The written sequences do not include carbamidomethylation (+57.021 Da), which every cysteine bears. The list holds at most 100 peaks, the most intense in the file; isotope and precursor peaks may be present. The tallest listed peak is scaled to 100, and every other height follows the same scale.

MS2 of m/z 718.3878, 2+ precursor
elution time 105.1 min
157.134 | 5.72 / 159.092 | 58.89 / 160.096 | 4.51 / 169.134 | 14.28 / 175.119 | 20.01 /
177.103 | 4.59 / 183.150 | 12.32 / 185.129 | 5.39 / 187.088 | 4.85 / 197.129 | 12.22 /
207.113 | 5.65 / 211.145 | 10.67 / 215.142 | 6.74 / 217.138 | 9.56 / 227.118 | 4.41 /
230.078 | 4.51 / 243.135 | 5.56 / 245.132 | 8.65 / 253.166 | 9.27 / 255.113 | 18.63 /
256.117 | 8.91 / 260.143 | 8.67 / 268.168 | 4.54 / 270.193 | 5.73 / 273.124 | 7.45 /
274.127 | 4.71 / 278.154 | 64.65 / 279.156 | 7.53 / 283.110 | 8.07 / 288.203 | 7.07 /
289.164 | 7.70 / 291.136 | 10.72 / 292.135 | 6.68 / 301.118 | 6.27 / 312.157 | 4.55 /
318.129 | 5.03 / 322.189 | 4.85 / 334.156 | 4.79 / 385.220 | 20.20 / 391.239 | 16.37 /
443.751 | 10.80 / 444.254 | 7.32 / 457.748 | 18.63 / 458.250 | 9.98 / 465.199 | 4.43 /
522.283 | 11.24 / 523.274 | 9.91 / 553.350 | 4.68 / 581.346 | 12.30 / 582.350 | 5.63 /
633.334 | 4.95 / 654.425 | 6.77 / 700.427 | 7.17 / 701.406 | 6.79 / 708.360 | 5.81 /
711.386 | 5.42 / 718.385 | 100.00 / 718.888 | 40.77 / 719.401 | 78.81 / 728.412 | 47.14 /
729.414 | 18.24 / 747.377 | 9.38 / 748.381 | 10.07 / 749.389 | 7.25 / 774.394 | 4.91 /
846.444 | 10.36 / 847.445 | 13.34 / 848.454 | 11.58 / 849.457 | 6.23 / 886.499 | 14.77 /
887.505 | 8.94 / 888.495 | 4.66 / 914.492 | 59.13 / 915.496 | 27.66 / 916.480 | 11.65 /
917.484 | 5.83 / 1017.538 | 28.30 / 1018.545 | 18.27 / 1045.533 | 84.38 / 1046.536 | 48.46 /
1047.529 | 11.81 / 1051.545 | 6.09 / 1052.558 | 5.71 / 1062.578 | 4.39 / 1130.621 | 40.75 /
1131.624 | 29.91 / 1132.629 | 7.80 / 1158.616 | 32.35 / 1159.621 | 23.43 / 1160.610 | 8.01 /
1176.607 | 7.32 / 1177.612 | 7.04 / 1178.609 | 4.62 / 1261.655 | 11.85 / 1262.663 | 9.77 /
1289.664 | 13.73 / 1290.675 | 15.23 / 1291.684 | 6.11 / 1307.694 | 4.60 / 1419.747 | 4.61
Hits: {"LRDPVFWMIMK": "secure"}
Chemical formula: C68H106N16O14S2; Observed mass: 1434.761 Da; Termini: one end was not made by the enzyme; Order taken from the database: L1-R2, P4-V5
What each peak is: parent++ = 718.385; b8 = 1045.533; y2 = 278.154; b7 = 914.492; imm. W = 159.092; b8 isotope = 1046.536; b6 = 728.412; parent++ isotope = 718.888; a9 = 1130.621; b9 = 1158.616; a9 isotope = 1131.624; a8 = 1017.538; b7 isotope = 915.496; b9 isotope = 1159.621; b3 = 385.220; b7++ = 457.748; a8 isotope = 1018.545; b6 isotope = 729.414; y3 = 391.239; b10 isotope = 1290.675; a7 = 886.499; internal-PV-CO = 169.134; b10 = 1289.664; b5 = 581.346; internal-PV = 197.129; y4 = 522.283; b7++ isotope = 458.250; b8++ = 523.274; internal-MI-CO = 217.138; b2-NH3 = 253.166; a7 isotope = 887.505; y2-H2O = 260.143; internal-MI = 245.132; a9 2nd isotope = 1132.629; y2 isotope = 279.156; b10 2nd isotope = 1291.684; y8 = 1051.545; y5 = 708.360; b2 = 270.193; b5 isotope = 582.350; b6-NH3 = 711.386; internal-WM = 318.129; internal-FW = 334.156; a5 = 553.350; internal-DPV = 312.157; imm. W isotope = 160.096; internal-FWM = 465.199

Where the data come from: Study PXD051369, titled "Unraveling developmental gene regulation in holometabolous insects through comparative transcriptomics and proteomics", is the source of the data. Species sampled: Bombyx mori. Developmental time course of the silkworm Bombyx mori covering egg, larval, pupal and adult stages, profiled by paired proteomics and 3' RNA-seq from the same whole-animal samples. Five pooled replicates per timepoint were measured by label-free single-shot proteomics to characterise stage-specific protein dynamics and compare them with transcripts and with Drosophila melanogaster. Recorded for this sample: material: whole animal; time: pupa, day 3 post-pupation; stage: pupa. The digest was prepared with trypsin. Fragmentation was carried out by HCD, with Orbitrap Exploris 480 as the instrument.